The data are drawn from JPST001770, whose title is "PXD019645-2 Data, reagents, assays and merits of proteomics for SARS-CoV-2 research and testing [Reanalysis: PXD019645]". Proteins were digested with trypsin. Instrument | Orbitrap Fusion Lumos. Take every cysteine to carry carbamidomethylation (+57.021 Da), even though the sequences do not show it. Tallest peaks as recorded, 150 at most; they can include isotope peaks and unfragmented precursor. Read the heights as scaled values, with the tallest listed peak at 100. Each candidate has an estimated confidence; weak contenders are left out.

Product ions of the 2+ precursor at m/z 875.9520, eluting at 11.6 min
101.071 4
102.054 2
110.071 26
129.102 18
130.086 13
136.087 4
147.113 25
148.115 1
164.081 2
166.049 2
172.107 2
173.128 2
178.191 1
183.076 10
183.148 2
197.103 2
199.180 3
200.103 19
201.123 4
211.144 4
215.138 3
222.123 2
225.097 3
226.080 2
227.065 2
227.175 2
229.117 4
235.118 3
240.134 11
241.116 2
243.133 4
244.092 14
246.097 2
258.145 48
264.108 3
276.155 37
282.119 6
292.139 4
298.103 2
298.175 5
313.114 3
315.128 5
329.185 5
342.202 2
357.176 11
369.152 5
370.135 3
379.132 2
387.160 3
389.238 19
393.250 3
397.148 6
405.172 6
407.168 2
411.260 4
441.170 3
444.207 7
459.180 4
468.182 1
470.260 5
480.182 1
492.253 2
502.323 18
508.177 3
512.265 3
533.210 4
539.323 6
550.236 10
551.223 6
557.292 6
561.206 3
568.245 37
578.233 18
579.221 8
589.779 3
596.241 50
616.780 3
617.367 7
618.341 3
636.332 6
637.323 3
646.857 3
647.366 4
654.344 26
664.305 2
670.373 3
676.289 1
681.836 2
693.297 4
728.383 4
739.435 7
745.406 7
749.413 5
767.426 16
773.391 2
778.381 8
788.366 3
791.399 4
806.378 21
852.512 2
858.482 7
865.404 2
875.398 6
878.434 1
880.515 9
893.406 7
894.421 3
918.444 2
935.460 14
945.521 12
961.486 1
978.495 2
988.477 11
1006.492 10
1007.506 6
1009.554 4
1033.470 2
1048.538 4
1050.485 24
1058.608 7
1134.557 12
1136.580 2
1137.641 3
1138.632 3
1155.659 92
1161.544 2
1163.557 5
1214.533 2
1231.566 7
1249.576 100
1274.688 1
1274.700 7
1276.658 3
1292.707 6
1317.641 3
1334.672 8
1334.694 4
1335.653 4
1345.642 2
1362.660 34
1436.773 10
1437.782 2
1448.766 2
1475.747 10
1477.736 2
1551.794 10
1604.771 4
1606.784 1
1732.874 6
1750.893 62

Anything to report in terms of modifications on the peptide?
No, none to report.

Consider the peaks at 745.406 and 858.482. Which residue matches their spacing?
A gap of 113.076 fits leucine or isoleucine (L/I), residue mass 113.084.

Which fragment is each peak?
Q immonium 101.071, E immonium 102.054, H immonium 110.071, y1-H2O 129.102, y1-NH3 130.086, y1 147.113, y1 isotope 148.115, a2 172.107, internal-LS-CO 173.128, b2-NH3 183.076, internal-PL-CO 183.148, internal-SH-CO 197.103, internal-LI-CO 199.180, b2 200.103, internal-LS 201.123, internal-PL 211.144, internal-IE-CO 215.138, internal-SH 225.097, internal-LI 227.175, internal-DL 229.117, internal-HP 235.118, internal-IE 243.133, internal-QD 244.092, y2-H2O 258.145, internal-GSH-H2O 264.108, y2 276.155, internal-GSH 282.119, b3-NH3 298.103, internal-PLS 298.175, b3 315.128, internal-DLI 342.202, internal-LQD 357.176, y3 389.238, internal-DGSH 397.148, internal-PLSL 411.260, b5-H2O 441.170, internal-SLQD 444.207, b5 459.180, internal-LQDL 470.260, y4 502.323, a6 568.245, b6-H2O 578.233, b6 596.241, b12-NH3^2+ 616.780, y11^2+ 646.857, internal-PLSLQD 654.344, b13^2+ 681.836, b7 693.297, y6-NH3 728.383, y6 745.406, a8 778.381, b8-H2O 788.366, b8 806.378, y7 858.482, b9 893.406, y8 945.521, a10 978.495, b10-H2O 988.477, b10 1006.492, y9 1058.608, b11 1134.557, y10-H2O 1137.641, y10 1155.659, b12-H2O 1231.566, b12 1249.576, y11-H2O 1274.700, y11 1292.707, a13 1334.672, b13-NH3 1345.642, b13 1362.660, y13 1436.773, y13 isotope 1437.782, b14 1475.747, y14 1551.794, b15 1604.771, prec 1750.893

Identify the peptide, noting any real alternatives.
AQDGSHPLSLQDLIEK (confidence 0.99)

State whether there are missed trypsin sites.
No missed sites.

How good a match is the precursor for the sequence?
The calculated m/z is 875.9521, so the error is -0.2 ppm.

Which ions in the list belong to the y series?
y1, y2, y3, y4, y6, y7, y8, y9, y10, y11, y13 and y14.